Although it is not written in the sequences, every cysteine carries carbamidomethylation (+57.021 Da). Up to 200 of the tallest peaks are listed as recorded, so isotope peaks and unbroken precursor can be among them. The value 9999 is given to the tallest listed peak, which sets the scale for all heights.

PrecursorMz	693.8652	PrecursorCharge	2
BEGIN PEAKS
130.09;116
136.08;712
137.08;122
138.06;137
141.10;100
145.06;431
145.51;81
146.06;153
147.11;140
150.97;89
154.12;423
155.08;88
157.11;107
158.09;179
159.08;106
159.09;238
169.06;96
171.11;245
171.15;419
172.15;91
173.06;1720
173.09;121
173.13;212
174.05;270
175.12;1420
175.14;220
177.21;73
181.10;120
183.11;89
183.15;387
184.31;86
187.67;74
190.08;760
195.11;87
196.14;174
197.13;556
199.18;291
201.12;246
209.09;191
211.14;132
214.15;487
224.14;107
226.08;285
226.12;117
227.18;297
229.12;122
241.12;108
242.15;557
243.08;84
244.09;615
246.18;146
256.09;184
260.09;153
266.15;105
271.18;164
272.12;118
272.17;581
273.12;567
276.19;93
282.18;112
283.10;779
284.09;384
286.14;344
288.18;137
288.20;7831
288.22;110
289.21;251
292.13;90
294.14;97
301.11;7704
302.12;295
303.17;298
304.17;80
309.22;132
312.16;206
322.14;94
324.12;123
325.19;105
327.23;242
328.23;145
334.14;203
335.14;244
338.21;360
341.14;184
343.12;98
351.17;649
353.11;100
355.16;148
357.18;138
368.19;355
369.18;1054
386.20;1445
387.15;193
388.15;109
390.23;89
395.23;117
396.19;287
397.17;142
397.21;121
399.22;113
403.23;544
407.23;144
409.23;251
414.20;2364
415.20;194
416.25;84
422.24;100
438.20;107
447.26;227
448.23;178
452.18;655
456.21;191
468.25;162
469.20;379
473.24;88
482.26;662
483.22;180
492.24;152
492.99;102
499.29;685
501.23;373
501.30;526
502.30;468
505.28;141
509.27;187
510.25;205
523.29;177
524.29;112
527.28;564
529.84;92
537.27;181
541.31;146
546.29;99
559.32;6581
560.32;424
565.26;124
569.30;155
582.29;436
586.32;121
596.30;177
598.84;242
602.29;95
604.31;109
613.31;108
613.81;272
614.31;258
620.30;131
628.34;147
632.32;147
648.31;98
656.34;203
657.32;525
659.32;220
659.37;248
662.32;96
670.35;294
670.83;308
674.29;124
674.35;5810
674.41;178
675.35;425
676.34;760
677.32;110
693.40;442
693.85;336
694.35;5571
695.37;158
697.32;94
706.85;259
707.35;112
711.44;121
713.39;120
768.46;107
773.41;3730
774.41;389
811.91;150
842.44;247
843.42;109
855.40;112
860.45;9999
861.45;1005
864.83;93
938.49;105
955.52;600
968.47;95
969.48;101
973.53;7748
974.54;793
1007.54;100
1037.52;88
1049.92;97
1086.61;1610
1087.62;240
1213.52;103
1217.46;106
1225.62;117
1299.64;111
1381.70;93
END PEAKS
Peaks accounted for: a2 145.06, y1-H2O 157.11, y1-NH3 158.09, b2 173.06, int LS-CO 173.13, y1 175.12, int LS-H2O 183.11, int IL-CO 199.18, int LS 201.12, int QI-CO 214.15, int IL 227.18, int DL 229.12, int QI 242.15, int DQ 244.09, y2-NH3 271.18, int VN[+0.9840]G 272.12, a3 273.12, b3-H2O 283.10, b3-NH3 284.09, y2 288.20, y2 isotope 289.21, b3 301.11, b3 isotope 302.12, int DQI 357.18, y3-NH3 386.20, int N[+0.9840]GVD 387.15, b4-H2O 396.19, b4-NH3 397.17, y3 403.23, b4 414.20, b4 isotope 415.20, a5 499.29, y4 502.30, b5-H2O 509.27, b5-NH3 510.25, b5 527.28, y5-H2O 541.31, y5 559.32, y5 isotope 560.32, b6-H2O 596.30, y11-H2O 2+ 598.84, y6-H2O 656.34, y6-NH3 657.32, y6 674.35, y6 isotope 675.35, y7 773.41, y7 isotope 774.41, y8-H2O 842.44, y8-NH3 843.42, y8 860.45, y8 isotope 861.45, y9-H2O 955.52, y9 973.53, y9 isotope 974.54, y10 1086.61, y10 isotope 1087.62
Peptide call: GDQILSVN[+0.9840]GVDLR [99%]
Molecular formula: C58H99N17O22; Error: +0.6 ppm; Order not shown by the fragments: G1-D2

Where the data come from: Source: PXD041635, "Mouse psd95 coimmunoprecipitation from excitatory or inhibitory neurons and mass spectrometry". The biological material was derived from Mus musculus. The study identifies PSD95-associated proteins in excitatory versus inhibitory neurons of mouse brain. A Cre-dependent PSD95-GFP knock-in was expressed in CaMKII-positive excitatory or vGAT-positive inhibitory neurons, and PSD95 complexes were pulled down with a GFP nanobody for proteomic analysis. Sample conditions: genotype: PSD95-GFP knock-in, Cre in vGAT inhibitory neurons; neuron type: inhibitory; extract: GFP nanobody pull-down of PSD95 complexes. Digestion was done with trypsin. The peptide ions were fragmented by HCD; the mass spectrometer was LTQ.